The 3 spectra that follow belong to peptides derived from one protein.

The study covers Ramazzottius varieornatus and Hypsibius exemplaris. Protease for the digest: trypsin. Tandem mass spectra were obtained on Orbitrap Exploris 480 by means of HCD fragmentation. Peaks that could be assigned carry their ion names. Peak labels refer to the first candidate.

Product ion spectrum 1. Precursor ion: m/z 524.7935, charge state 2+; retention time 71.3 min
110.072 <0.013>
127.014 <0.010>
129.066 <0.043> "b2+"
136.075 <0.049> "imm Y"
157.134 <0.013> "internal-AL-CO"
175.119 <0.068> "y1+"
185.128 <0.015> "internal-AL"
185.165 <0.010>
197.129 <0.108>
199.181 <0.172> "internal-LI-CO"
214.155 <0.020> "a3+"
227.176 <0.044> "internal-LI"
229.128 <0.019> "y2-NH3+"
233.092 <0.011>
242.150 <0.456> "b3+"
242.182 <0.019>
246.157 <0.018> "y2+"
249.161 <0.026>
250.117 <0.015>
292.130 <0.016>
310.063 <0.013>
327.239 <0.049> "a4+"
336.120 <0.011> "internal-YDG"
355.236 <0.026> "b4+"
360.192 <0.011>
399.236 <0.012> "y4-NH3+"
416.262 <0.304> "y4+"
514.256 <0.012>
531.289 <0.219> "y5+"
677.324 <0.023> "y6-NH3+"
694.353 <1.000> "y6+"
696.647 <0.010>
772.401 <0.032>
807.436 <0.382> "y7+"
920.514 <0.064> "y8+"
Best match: GALIYDGLAR
Assignment confidence: confident

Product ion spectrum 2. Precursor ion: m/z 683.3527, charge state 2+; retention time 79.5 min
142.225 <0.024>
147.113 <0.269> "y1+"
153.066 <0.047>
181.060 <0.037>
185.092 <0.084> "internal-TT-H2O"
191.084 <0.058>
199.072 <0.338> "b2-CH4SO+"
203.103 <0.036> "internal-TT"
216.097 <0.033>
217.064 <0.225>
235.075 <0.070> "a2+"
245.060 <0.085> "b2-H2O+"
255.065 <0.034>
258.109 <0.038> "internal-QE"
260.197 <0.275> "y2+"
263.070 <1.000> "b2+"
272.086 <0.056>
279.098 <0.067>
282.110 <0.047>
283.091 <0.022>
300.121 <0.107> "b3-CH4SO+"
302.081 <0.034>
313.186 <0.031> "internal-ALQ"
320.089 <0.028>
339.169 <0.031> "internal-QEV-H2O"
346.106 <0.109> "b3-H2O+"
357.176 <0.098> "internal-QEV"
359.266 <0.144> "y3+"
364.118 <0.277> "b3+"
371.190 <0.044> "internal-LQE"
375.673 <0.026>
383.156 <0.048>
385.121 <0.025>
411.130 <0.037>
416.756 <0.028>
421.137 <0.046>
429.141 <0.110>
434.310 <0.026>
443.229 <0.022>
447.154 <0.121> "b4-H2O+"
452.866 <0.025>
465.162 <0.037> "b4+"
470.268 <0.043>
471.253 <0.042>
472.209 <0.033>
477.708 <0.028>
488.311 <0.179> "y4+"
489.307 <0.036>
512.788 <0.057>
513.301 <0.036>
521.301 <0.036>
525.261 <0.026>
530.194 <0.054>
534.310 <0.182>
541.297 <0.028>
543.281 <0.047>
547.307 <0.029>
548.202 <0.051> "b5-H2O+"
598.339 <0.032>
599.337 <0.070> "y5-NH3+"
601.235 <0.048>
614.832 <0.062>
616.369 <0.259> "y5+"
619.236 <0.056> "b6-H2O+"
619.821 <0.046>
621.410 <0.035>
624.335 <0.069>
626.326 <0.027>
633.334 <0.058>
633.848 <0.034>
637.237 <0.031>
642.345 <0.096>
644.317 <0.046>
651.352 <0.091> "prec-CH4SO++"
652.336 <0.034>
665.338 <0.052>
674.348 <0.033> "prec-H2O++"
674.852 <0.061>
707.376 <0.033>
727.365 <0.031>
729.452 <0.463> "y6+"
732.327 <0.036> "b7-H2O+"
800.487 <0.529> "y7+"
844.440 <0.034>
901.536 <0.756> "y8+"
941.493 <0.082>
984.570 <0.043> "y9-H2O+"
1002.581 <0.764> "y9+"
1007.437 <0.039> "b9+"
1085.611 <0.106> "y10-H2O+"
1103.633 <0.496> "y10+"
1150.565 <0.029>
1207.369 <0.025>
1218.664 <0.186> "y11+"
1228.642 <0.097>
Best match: M[+15.9949]DTTTALQEVLK
Assignment confidence: confident

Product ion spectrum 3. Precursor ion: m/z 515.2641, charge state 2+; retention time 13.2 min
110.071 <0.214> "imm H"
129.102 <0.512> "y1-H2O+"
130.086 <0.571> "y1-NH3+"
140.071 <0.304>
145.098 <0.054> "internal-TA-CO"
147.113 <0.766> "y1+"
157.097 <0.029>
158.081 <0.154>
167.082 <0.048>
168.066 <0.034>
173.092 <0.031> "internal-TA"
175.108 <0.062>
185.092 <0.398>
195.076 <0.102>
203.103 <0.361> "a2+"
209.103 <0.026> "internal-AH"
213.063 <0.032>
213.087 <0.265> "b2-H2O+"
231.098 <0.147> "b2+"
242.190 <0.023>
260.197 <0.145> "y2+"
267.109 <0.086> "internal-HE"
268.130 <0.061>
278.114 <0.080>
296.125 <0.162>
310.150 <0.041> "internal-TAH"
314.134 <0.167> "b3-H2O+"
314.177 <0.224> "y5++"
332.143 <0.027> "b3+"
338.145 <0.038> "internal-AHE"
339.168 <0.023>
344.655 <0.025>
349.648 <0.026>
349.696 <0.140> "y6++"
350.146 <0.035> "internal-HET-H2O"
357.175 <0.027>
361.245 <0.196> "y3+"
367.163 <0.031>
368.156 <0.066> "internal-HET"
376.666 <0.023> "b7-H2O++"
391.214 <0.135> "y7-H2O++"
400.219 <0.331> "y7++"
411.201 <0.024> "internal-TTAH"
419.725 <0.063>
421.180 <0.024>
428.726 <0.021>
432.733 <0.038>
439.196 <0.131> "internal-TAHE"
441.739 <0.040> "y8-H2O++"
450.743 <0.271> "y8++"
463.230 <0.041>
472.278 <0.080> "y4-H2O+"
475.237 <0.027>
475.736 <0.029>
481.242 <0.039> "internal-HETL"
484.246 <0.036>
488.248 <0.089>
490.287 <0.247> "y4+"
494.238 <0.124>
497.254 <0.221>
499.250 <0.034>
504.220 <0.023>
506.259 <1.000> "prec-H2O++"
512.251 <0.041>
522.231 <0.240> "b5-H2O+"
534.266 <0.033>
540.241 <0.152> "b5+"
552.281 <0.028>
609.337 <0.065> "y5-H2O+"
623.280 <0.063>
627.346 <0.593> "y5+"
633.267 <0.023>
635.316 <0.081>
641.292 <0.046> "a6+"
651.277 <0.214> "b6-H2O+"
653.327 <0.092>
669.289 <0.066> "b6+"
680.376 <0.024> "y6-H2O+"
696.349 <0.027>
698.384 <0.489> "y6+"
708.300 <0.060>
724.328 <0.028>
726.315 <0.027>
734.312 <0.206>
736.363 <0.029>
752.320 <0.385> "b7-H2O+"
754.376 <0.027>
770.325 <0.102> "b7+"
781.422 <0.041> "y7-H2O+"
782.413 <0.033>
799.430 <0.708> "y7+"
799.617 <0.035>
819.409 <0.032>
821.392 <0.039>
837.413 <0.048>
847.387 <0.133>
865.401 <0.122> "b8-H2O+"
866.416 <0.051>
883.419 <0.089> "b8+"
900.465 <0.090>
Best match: ETTAHETLK
Assignment confidence: confident

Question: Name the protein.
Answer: 40S ribosomal protein S12 (RvY_17065-1, A0A1D1W6Y4, Ramazzottius varieornatus).

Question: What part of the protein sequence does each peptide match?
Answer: MDTTTALQEVLK (34-45), GALIYDGLAR (46-55), ETTAHETLK (139-147).

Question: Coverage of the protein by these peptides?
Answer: That is 31 of 164 residues, so 19%.